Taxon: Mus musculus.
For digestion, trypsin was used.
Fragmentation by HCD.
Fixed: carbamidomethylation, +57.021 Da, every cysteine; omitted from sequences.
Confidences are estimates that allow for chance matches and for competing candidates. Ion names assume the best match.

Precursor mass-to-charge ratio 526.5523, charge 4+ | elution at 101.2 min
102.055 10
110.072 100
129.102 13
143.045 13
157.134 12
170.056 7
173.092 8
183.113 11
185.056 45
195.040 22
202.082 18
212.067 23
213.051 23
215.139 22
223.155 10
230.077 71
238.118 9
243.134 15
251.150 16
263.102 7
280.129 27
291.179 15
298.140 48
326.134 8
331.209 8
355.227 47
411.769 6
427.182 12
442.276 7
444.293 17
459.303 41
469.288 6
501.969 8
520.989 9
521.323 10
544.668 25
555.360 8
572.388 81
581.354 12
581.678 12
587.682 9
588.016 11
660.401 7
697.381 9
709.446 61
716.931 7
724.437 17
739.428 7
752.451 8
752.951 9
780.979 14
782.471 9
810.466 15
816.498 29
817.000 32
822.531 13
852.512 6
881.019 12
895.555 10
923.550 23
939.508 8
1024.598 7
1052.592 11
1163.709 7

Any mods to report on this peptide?
No modification to report.

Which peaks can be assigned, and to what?
459.303  y4
572.388  y5
709.446  y6
355.227  y6^2
822.531  y7
411.769  y7^2
1163.709  y10
724.437  y12^2
780.979  y13^2
520.989  y13^3
816.498  y14^2
544.668  y14^3
881.019  y15^2
587.682  y15^3
230.077  b2
129.102  y1-H2O
442.276  y4-NH3
555.360  y5-NH3
212.067  b2-H2O
213.051  b2-NH3
326.134  b3-NH3
202.082  a2
215.139  internal-LE-CO
223.155  internal-LH-CO
243.134  internal-LE
251.150  internal-LH
469.288  internal-ALQR
102.055  imm E
110.072  imm H
521.323  y13^3+i
588.016  y15^3+i
817.000  y14^2+i

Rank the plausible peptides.
* DNLEALQRPMLLHLVRGK [high]

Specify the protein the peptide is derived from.
Microsomal triglyceride transfer protein large subunit (Mttp, O08601), residues 114 to 131.